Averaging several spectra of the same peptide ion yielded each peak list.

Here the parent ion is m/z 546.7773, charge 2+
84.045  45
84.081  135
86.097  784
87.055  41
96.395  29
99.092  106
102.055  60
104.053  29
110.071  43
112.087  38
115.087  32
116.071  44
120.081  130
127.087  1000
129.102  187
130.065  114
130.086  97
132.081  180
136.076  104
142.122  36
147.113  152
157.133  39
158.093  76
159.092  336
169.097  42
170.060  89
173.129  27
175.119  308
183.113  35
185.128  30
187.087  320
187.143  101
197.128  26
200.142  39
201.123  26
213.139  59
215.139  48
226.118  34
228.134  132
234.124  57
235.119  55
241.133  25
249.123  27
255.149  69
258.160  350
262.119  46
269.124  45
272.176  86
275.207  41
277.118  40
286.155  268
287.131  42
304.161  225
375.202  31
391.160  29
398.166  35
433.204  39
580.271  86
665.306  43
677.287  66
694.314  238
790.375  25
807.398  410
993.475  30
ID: VWLNFEER
Chance of being right: 99%
Alternatives: none
Molecular formula: C51H73N13O14
Calculated mass: 1091.5400 Da
Bonds covered: 7 of 7
Taxon: Escherichia coli
Residues the ladder does not order: none
Fragment assignments: 86.097: L/I immonium | 807.398: y6 | 258.160: a2 | 159.092: W immonium | 175.119: y1 | 286.155: b2 | 694.314: y5 | 304.161: y2 | 228.134: internal LN | 120.081: F immonium | 580.271: y4 | 158.093: y1-NH3 | 677.287: y5-NH3 | 102.055: E immonium | 234.124: internal NF-CO | 262.119: internal NF | 84.045: E-H2O immonium | 287.131: y2-NH3 | 87.055: N immonium | 277.118: internal FE | 200.142: internal LN-CO | 433.204: y3 | 112.087: R-NH3 immonium | 375.202: internal LNF | 993.475: y7 | 391.160: internal NFE | 249.123: internal FE-CO | 790.375: y6-NH3

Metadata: Sample from Escherichia coli. Fragmentation used: HCD.